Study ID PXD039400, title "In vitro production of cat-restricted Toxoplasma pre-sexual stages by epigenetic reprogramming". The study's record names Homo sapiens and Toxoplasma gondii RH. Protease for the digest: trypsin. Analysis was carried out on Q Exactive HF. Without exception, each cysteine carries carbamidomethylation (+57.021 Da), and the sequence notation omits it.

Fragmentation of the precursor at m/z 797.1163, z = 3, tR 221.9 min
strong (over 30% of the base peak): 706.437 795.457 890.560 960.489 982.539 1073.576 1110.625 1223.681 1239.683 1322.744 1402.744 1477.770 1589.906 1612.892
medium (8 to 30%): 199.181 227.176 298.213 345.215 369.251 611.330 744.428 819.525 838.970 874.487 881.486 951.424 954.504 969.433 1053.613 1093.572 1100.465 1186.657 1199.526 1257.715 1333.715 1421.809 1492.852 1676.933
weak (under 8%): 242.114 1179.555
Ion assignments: {"1589.906": "y15", "1322.744": "y12", "1223.681": "y11", "795.457": "y15^2", "1073.576": "y21-17^2", "982.539": "y9", "1676.933": "y16", "1093.572": "y10-17", "1421.809": "y13", "881.486": "y8", "744.428": "y7", "838.970": "y16^2", "1492.852": "y14", "954.504": "y18^2", "369.251": "b4", "298.213": "b3", "874.487": "y17^2", "227.176": "b2", "199.181": "a2"}
Sequences that fit:
#1 LIAAICASPAVVLQTHGLLQGEK	99%
Calculated mass: 2388.3199 Da | Error: +3.0 ppm | Matched intensity: 51% | Protein match: DJ-1 family protein (BN1205_031580, B9PZH8) | Protein's organism: Toxoplasma gondii